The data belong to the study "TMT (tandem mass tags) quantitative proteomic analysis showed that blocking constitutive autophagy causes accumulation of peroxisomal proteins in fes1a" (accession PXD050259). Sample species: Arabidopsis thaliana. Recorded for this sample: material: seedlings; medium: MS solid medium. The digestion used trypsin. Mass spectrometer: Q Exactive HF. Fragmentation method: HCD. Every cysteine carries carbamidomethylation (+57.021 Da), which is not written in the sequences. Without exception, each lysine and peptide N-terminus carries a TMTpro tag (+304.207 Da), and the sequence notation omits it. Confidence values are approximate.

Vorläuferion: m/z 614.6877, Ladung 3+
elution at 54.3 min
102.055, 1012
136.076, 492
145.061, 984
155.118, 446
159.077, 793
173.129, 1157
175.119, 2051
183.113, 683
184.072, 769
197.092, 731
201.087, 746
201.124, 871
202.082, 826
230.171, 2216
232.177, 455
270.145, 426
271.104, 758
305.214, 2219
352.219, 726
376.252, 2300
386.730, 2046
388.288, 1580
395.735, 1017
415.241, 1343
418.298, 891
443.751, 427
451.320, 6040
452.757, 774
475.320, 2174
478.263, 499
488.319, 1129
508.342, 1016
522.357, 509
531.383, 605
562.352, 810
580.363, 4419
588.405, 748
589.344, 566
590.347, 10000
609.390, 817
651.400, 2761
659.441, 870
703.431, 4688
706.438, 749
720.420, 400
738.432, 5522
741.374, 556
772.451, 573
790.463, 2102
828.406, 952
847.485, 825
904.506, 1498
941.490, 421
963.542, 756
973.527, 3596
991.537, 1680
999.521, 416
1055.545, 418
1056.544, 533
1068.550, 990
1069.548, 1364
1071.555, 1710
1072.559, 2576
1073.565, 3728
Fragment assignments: 451.320 = y1 +K | 580.363 = y2 +E | 651.400 = y3 +A | 738.432 = y4 +S | 376.252 = b1 +A | 475.320 = b2 +V | 590.347 = b3 +D | 703.431 = b4 +L | 790.463 = b5 +S | 847.485 = b6 +G | 904.506 = b7 +G | 991.537 = b8 +S | 720.420 = y4-H2O | 772.451 = b5-H2O | 973.527 = b8-H2O | 562.352 = a3 | 963.542 = a8 | 145.061 = internal SG | 159.077 = internal SA | 173.129 = internal LS-CO | 183.113 = internal LS-H2O | 184.072 = internal SGG-H2O | 201.087 = internal AE | 201.124 = internal LS | 202.082 = internal SGG | 102.055 = immonium E | 305.214 = cleaved tag
Putative peptide: AVDLSGGSISAEK
Est. probability: 99%
Other contenders: none
Calculated mass: 1841.0391 Da
Share of listed intensity explained: 62%
Bonds covered: 12 of 12
Measured neutral mass: 1841.041 Da
Residues whose order the peaks leave open: none